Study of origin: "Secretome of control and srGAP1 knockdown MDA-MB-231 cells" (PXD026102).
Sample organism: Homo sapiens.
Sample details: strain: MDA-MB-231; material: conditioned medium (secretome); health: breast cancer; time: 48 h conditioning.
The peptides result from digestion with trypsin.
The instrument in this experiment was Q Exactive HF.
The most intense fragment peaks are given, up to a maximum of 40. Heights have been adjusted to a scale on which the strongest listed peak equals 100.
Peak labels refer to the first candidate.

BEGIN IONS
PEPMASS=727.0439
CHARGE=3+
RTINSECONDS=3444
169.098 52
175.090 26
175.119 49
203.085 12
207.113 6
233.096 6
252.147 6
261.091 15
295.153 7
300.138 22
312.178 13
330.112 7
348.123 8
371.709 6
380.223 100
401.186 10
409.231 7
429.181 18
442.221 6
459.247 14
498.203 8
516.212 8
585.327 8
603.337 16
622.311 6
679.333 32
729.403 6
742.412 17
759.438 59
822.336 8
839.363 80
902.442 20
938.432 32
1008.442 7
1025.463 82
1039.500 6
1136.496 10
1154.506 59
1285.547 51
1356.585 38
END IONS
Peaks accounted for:
m/z 175.119: y1
m/z 312.178: y2
m/z 409.231: y3
m/z 759.438: y6
m/z 380.223: y6++
m/z 729.403: y13++
m/z 203.085: b2
m/z 295.153: y2-NH3
m/z 742.412: y6-NH3
m/z 371.709: y6-NH3++
m/z 175.090: a2
m/z 585.327: int PPRPH
Candidate: MALENYLAALQSDPPRPHR (0.90)
Mods: none; Chemical formula: C95H151N29O28S; Monoisotopic mass: 2178.1004 Da; Precursor mass error: +4.3 ppm; Matched intensity: 33%; Cleavages seen: 6 of 18; Species: Homo sapiens; Measured neutral mass: 2178.110 Da; Stretches of unproven order: M1-A2, L3-Y6, L7-D13, P14-R16